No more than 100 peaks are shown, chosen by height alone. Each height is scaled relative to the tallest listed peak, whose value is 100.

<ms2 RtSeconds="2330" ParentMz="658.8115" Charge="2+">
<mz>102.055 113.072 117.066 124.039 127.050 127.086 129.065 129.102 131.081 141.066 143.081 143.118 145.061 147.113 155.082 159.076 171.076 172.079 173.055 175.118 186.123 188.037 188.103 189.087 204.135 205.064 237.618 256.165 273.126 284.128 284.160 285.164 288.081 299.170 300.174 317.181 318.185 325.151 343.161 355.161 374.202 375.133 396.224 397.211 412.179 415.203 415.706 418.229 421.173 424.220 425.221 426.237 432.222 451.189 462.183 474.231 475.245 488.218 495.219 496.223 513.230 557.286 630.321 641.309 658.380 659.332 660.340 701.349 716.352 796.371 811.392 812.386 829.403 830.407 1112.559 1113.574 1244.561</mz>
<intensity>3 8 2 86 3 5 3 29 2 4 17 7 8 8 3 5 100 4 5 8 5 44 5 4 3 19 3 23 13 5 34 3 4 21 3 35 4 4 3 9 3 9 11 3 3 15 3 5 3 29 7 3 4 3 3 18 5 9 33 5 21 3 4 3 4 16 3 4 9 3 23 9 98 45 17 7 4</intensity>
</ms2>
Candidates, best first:
  GM(ox)P(ox)GLP(ox)GP(ox)AGTP(ox)GK	leaning, 75%
Observed mass: 1315.608 Da
Identified fragments: y1-H2O 129.102, b2-CH4SO 141.066, y1 147.113, y2-H2O 186.123, y2 204.135, b2 205.064, internal P(ox)GL 284.160, internal P(ox)GL iso1 285.164, y3-H2O 299.170, y3-H2O iso1 300.174, y3 317.181, y3 iso1 318.185, internal P(ox)AGT 343.161, internal P(ox)GP(ox)A 355.161, b4 375.133, internal P(ox)GLP(ox) 397.211, internal P(ox)GP(ox)AG 412.179, y9^2+ 415.203, y9^2+ iso1 415.706, y4 418.229, b5-CH4SO 424.220, b5-CH4SO iso1 425.221, y5 475.245, b5 488.218, internal P(ox)GP(ox)AGT 513.230, y8 716.352, y9-H2O 811.392, y9-NH3 812.386, y9 829.403, y9 iso1 830.407, y12 1112.559

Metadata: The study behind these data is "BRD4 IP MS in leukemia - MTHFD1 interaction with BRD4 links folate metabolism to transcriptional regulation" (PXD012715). Organism(s): Homo sapiens. Sample conditions: strain: MV4-11; material: nuclear extract of leukemia cells; treatment: IgG control pull-down; extract: BRD4 immunopurification, on-bead digest. Enzyme: trypsin. Acquisition: HCD on Q Exactive.